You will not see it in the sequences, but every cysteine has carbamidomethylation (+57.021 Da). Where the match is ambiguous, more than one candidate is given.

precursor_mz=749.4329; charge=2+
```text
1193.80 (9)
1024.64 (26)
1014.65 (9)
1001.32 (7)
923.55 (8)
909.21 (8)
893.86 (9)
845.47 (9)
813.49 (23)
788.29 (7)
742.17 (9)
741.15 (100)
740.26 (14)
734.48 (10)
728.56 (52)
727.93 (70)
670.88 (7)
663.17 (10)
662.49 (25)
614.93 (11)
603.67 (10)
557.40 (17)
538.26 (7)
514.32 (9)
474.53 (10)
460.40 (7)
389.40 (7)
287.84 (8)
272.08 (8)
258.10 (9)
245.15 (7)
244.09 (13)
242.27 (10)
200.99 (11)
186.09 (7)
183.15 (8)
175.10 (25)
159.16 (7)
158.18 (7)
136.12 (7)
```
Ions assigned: 474.53 y4; 603.67 y5 +E; 813.49 y7 +PL; 557.40 b4; 1024.64 b8; 158.18 y1-NH3; 244.09 y2-H2O; 923.55 y8-H2O; 1193.80 y10-NH3; 175.10 b1 or y1; 662.49 y11++ or b11++; 740.26 precursor-H2O++
Rank 1: [+43.0058]-MILRQPLEIVSR, 0.80

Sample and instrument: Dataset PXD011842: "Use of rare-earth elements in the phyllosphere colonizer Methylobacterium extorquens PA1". This sample is of Methylorubrum extorquens PA1 origin. Experimental condition: strain: PA1; material: bacterial cells. For digestion, trypsin was used. Data were collected with HCD fragmentation on Orbitrap Fusion. Fragment masses are of low resolution, good to about 0.5 m/z.